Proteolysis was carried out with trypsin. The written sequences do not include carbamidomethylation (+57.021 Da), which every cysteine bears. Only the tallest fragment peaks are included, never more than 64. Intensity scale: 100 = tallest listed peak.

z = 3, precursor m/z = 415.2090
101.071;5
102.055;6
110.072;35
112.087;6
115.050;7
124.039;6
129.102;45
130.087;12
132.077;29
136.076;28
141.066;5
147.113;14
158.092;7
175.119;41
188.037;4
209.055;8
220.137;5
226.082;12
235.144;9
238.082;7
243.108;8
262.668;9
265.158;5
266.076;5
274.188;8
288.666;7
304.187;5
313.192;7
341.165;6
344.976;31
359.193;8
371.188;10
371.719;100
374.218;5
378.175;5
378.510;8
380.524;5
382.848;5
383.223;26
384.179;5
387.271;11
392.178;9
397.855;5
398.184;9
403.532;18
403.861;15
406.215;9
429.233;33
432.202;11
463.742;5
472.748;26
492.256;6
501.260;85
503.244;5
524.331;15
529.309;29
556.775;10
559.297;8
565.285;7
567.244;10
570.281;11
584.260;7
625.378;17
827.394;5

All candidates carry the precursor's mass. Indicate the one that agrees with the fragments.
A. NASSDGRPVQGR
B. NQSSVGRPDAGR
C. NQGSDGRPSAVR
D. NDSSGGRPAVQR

The answer is C. Compare the matched b and y ions: 2 for A, 4 for B, 10 for C and 2 for D.

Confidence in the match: very strong
Ions assigned: 101.071 immonium Q | 112.087 immonium R-NH3 | 158.092 y(1)-NH3 | 175.119 y(1) | 226.082 b(2)-NH3 | 243.108 b(2) | 265.158 y(5)^2 | 274.188 y(2) | 371.719 y(7)^2 | 429.233 y(8)^2 | 463.742 y(9)-H2O^2 | 472.748 y(9)^2 | 492.256 y(10)-H2O^2 | 501.260 y(10)^2 | 529.309 y(5) | 556.775 y(11)-NH3^2 | 565.285 y(11)^2